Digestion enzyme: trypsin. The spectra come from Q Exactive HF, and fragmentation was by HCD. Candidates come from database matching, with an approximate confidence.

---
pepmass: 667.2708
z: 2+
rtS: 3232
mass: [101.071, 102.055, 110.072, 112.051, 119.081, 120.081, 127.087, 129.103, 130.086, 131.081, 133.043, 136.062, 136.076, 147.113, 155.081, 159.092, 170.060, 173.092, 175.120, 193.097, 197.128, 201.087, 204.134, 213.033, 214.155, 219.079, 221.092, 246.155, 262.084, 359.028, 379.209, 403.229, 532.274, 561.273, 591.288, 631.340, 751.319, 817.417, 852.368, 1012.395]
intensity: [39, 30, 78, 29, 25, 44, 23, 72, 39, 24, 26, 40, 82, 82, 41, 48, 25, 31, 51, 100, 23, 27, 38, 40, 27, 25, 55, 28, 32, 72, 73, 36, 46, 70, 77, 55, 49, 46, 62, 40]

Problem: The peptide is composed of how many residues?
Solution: 11 residues long.

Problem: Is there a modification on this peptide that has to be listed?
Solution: Yes, specifically carbamidomethylation on C4 and carbamidomethylation on C6.

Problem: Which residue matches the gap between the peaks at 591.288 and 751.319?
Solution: With a residue mass of 160.031, cysteine (C) with carbamidomethylation matches the gap of 160.031.

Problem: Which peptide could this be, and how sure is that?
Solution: {"GYTC(+57.02)TC(+57.02)PDGFR": "99%"}

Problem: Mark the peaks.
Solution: 175.120 y1 +R; 379.209 y3 +GF; 591.288 y5 +PD; 751.319 y6 +C(+57.02); 852.368 y7 +T; 1012.395 y8 +C(+57.02); 221.092 b2 +GY; 193.097 a2; 120.081 immonium F; 133.043 immonium C(cam); 136.076 immonium Y